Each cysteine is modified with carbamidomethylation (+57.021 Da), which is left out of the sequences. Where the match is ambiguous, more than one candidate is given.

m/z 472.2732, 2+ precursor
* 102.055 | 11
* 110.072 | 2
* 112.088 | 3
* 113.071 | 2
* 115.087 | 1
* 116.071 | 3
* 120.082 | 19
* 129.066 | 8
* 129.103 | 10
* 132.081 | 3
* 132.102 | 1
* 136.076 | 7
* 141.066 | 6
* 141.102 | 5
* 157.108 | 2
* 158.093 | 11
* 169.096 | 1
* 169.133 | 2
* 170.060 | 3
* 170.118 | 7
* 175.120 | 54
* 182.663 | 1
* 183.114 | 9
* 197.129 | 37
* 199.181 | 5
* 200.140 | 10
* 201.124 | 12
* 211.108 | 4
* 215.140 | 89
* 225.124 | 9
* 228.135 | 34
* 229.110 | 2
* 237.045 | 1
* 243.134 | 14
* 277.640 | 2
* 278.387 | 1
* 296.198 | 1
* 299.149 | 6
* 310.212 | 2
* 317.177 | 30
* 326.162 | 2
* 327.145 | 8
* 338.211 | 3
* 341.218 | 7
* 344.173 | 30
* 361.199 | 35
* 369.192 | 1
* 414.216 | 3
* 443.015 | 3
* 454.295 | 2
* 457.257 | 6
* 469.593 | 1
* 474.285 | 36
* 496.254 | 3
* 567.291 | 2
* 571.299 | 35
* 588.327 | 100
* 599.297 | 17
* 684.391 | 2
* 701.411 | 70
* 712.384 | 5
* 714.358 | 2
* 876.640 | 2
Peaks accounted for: 175.120 (y1+), 361.199 (y2+), 474.285 (y3+), 588.327 (y4+), 701.411 (y5+), 243.134 (b2+), 157.108 (y1-H2O+), 158.093 (y1-NH3+), 344.173 (y2-NH3+), 457.257 (y3-NH3+), 571.299 (y4-NH3+), 684.391 (y5-NH3+), 225.124 (b2-H2O+), 338.211 (b3-H2O+), 102.055 (a1+), 215.140 (a2+), 200.140 (internal-IN-CO), 228.135 (internal-IN), 341.218 (internal-LIN), 414.216 (internal-NLW), 112.088 (immonium R-NH3)
Suggested sequence: ELINLWR (prob. 99%)
Bond coverage: 5 of 6 | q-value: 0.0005 | Neutral mass: 942.532 Da | Residues the ladder does not order: E1-L2

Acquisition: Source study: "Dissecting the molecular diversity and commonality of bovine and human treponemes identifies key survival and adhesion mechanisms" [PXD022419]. The sample: material: cell pellet. Digestion enzyme: trypsin. Acquired on Q Exactive.